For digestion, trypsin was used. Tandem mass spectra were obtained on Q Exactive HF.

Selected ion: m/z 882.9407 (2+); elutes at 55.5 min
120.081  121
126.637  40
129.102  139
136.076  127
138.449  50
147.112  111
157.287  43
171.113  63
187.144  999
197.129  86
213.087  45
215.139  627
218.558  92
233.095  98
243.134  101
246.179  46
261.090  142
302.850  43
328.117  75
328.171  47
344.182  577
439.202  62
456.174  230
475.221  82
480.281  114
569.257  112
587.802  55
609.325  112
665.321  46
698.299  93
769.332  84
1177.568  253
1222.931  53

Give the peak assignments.
y1-18 = 129.102, imm Y = 136.076, y1 = 147.112, a2 = 187.144, b2-18 = 197.129, internal-PD = 213.087, b2 = 215.139, internal-EM-28 = 233.095, internal-IE = 243.134, y2 = 246.179, internal-EM = 261.090, b3 = 344.182, internal-PDDQ = 456.174, b4 = 475.221, y4 = 480.281, internal-PDDQI = 569.257, y5 = 609.325, internal-PDDQIE = 698.299, y10 = 1177.568

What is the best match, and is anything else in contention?
  TIEMLPDDQIEAYVK (99%)

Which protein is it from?
Proteasome subunit alpha type (ABL_01945, A0A117DYH9, Aspergillus niger), residues 217 to 231; number of other genes with the same peptide: 5.

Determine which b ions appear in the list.
b2, b3 and b4.

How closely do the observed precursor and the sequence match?
From the calculated m/z, 882.9399, an error of +1.0 ppm follows.

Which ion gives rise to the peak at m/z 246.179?
The peak at m/z 246.179 is assigned to y2, which represents the last 2 residues (VK), charge 1+.